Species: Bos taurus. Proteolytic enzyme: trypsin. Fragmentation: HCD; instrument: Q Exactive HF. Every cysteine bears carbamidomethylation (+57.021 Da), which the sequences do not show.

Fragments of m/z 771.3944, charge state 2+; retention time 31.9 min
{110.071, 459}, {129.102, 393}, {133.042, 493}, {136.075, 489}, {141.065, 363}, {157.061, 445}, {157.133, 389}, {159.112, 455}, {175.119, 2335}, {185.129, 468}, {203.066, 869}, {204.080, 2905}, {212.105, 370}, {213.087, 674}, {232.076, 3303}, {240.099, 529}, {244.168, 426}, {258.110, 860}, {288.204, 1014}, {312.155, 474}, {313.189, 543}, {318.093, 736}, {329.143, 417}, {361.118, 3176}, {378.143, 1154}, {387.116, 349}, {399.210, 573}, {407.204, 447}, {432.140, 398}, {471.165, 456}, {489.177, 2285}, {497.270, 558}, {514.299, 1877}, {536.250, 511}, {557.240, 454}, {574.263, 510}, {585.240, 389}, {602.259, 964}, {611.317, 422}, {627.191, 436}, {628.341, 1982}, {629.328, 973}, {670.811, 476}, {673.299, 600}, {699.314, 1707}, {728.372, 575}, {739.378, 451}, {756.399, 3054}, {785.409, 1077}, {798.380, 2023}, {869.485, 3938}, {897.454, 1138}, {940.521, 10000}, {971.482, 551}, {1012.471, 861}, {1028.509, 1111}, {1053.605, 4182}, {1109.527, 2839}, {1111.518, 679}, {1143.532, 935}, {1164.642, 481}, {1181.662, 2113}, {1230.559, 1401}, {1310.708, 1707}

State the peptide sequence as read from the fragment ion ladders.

The precursor m/z of 771.3944 at charge 2+ translates to a neutral mass of 1540.774 Da.

y ladder (C-terminus first), start = water + proton (19.018):
y1 175.119: +156.101 = R
y2 288.204: +113.085 = L/I
y4 514.299: +226.095 = tentatively E + P, order unknown
y5 628.341: +114.042 = N
y6 756.399: +128.058 = Q
y7 869.485: +113.086 = L/I
y8 940.521: +71.036 = A
y9 1053.605: +113.084 = L/I
y10 1181.662: +128.057 = Q
y11 1310.708: +129.046 = E
From: last y ion; to: whole peptide (MH+); difference: 231.07 = tentatively A + C(+57.02), order unknown

Stepping through the b ions from the N-terminus, beginning from a proton (1.007):
b2 232.076: +231.069 = tentatively A + C(+57.02), order unknown
b3 361.118: +129.042 = E
b4 489.177: +128.059 = Q
b5 602.259: +113.082 = L/I
b6 673.299: +71.040 = A

From these steps alone: [231.069]EQLALQN[226.095]LR. Mass does not tell L from I, so L stands for either.

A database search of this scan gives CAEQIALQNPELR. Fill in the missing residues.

- C(+57.02)A: calculated 231.068, observed 231.069
- PE: calculated 226.095, observed 226.095
The whole peptide comes to 1540.767 Da, against 1540.774 measured.

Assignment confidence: 99%
Fragment ions:
| m/z | ion |
|---|---|
| 175.119 | y1 |
| 288.204 | y2 |
| 514.299 | y4 |
| 628.341 | y5 |
| 756.399 | y6 |
| 869.485 | y7 |
| 940.521 | y8 |
| 1053.605 | y9 |
| 1181.662 | y10 |
| 1310.708 | y11 |
| 232.076 | b2 |
| 361.118 | b3 |
| 489.177 | b4 |
| 602.259 | b5 |
| 673.299 | b6 |
| 497.270 | y4-NH3 |
| 611.317 | y5-NH3 |
| 739.378 | y6-NH3 |
| 1164.642 | y10-NH3 |
| 471.165 | b4-H2O |
| 585.240 | b5-NH3 |
| 133.042 | a1 |
| 204.080 | a2 |
| 574.263 | a5 |
| 157.133 | int IA-CO |
| 185.129 | int IA |
| 212.105 | int NP |
| 240.099 | int EQ-H2O |
| 258.110 | int EQ |
| 313.189 | int QIA |
| 329.143 | int AEQ |
Further peaks fit a co-eluting peptide: SDDNPDVVYETMR [z=2] - b2 203.066, b3 318.093, y4 536.250, y5 699.314, y6 798.380, y7 897.454, y8 1012.471, y9 1109.527